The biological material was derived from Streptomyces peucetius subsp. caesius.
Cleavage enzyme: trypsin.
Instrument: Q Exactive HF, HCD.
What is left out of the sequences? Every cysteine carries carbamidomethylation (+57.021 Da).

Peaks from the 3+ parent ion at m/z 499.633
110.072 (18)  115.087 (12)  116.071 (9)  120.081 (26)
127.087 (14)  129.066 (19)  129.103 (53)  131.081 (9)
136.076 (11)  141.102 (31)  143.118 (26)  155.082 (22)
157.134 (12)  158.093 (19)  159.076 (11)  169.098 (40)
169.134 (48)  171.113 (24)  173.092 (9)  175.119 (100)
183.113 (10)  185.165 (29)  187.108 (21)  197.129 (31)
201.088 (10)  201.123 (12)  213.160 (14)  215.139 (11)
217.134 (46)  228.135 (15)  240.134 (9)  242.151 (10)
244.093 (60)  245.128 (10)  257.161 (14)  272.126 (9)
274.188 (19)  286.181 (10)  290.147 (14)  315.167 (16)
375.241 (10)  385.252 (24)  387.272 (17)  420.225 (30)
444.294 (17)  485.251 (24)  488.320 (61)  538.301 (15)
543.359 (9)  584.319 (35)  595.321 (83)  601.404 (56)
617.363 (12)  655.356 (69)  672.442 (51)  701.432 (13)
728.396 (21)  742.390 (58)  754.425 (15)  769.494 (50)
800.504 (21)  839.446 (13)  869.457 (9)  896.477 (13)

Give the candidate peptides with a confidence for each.
#1 KKDGVEAPALTLVR	almost certain

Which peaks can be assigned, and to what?
y1 +R at 175.119; y2 +V at 274.188; y3 +L at 387.272; y4 +T at 488.320; y5 +L at 601.404; y6 +A at 672.442; y7 +P at 769.494; y7^2 at 385.252; b2^2 +KK at 129.103; b7 at 728.396; b9 +PA at 896.477; y1-NH3 at 158.093; y2-NH3 at 257.161; APA internal at 240.134; DGV internal at 272.126

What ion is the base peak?
mz=175.119; ion=y1; description=the last residue (R), charge 1+

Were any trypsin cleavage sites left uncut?
No cut occurred after K1 and K2, so the count is 2.

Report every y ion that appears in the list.
y1, y2, y3, y4, y5, y6 and y7.

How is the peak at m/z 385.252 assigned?
That's y7^2 at m/z 385.252, in other words the last 7 residues (PALTLVR), charge 2+.